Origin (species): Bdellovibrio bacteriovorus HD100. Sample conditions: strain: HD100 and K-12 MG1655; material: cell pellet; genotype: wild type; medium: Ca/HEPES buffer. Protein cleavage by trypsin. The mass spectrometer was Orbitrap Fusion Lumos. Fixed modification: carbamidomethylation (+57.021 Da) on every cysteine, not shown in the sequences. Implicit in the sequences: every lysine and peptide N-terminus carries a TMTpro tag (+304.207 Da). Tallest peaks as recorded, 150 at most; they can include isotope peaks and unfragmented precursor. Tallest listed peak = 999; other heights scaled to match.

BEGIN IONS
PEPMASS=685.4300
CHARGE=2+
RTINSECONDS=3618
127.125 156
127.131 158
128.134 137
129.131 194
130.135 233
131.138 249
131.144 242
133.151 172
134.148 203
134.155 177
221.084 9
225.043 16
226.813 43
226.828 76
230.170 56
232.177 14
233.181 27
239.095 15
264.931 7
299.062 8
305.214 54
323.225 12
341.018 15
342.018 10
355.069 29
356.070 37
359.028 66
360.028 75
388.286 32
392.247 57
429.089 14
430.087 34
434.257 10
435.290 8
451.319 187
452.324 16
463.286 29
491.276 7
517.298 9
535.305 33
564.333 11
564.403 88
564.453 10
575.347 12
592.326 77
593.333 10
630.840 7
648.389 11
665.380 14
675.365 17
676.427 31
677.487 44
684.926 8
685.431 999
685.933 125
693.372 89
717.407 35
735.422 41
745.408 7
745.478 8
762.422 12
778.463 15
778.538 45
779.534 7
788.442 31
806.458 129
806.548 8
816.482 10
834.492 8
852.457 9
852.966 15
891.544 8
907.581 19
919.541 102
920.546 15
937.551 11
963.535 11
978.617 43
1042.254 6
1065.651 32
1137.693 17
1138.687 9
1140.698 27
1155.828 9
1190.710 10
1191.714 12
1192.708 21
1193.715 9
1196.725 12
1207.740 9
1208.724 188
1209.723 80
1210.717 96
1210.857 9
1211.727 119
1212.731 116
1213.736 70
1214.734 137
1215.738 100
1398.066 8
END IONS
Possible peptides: {"SAETLLK": "near certain, 99%"}
Calculated mass: 1368.8474 Da
Error: -1.4 ppm
Matched intensity: 68%
Cleavages seen: 6 of 6
Order not fixed by the main ion series: none
Fragment annotation:
parent(2+) 685.431
tag reporter 131.138
tag reporter 131.144
tag reporter 130.135
tag reporter 134.148
tag reporter 129.131
y1 451.319
tag reporter 134.155
tag reporter 133.151
tag reporter 127.131
tag reporter 127.125
tag reporter 128.134
b5 806.458
parent(2+) isotope 685.933
b6 919.541
b4 693.372
y2 564.403
b3 592.326
b1 392.247
whole tag 305.214
y4 778.538
y3 677.487
y6 978.617
parent-18(2+) 676.427
b5-18 788.442
b2 463.286
y5 907.581
b4-18 675.365
y1 isotope 452.324
b6 isotope 920.546
a5 778.463
a4 665.380
a3 564.333
b3 isotope 593.333
a2 435.290
a6 891.544